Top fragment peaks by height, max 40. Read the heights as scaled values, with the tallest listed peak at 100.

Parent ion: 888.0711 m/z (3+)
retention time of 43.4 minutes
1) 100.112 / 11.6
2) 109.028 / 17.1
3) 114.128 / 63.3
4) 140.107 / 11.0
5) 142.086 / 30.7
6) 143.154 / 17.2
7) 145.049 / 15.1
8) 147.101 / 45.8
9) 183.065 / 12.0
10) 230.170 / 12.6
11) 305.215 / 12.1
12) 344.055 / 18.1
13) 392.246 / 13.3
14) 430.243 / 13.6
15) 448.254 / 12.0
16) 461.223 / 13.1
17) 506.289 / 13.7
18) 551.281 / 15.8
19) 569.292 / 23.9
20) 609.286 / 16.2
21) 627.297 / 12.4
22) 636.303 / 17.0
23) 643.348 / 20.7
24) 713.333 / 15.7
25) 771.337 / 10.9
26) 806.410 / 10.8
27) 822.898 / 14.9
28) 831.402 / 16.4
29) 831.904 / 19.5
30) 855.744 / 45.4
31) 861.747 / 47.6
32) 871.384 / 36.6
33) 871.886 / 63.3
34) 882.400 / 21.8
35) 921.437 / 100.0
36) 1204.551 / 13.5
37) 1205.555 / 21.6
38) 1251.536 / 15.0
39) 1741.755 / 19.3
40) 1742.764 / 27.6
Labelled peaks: 305.215 tag ion, 392.246 b1, 461.223 b5(2+), 506.289 b2, 627.297 y6-18(2+), 636.303 y6(2+), 643.348 b3, 806.410 b4, 871.384 y10(2+), 871.886 y10(2+) iso1, 882.400 parent-17(3+), 921.437 b5, 1741.755 y10, 1742.764 y10 iso1
Leading candidate: [+304.2071]-SNHYDPEEDEEYY[+79.9663]RK[+304.2071] [weak, 55%]; alternatively [+304.2071]-SNHYDPEEDEEY[+79.9663]YRK[+304.2071] [very weak, 35%]
The fragments leave the site open.
Protein's organism: Homo sapiens

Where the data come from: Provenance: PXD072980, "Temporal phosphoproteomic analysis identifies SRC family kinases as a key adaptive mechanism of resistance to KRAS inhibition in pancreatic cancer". The sample derives from Homo sapiens. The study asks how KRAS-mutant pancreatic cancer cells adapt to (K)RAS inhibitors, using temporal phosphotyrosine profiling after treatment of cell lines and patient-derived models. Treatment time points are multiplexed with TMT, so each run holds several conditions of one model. Experimental condition: strain: Panc 04.03; material: pancreatic cancer cells. The enzyme used for digestion was trypsin. MS instrument: Orbitrap Exploris 480 | fragmentation: HCD.